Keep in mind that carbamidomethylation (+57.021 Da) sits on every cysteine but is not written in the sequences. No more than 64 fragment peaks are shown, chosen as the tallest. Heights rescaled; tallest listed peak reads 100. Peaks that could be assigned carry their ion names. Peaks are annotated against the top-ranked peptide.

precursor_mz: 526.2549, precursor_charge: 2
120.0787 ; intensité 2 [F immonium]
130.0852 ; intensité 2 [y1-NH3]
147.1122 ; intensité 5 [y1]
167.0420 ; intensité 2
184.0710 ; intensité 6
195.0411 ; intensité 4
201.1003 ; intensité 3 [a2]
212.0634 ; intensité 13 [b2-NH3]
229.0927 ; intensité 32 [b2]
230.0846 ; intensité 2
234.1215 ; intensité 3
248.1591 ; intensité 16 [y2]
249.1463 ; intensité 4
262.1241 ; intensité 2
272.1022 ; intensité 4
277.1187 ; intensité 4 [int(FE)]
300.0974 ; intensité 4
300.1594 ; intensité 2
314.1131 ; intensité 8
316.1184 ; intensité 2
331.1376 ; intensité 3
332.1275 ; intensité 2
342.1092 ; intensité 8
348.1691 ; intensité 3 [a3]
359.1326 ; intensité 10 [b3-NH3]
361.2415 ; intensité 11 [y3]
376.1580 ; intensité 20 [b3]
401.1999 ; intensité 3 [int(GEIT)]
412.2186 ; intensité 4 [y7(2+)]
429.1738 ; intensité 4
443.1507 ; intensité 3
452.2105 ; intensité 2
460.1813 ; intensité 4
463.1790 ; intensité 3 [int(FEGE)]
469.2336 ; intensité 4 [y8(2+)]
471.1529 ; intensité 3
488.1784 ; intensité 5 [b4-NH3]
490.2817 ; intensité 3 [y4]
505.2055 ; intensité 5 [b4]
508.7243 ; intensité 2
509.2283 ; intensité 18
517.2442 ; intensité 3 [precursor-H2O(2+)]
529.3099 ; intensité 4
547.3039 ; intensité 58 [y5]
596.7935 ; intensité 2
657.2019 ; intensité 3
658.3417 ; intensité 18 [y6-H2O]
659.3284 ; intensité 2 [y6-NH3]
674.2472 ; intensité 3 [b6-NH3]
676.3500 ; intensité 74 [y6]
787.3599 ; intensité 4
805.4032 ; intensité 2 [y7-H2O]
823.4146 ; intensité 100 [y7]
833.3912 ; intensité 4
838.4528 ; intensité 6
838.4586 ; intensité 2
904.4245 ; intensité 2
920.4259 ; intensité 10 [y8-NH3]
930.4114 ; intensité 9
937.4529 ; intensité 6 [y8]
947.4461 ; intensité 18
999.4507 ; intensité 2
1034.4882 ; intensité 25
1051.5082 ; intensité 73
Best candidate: NNFEGEITK [near certain, 99%]
Formula: C45H70N12O17
Theoretical neutral mass: 1050.4982 Da
Mass error: -2.8 ppm
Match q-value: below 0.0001

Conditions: Proteins were digested with trypsin.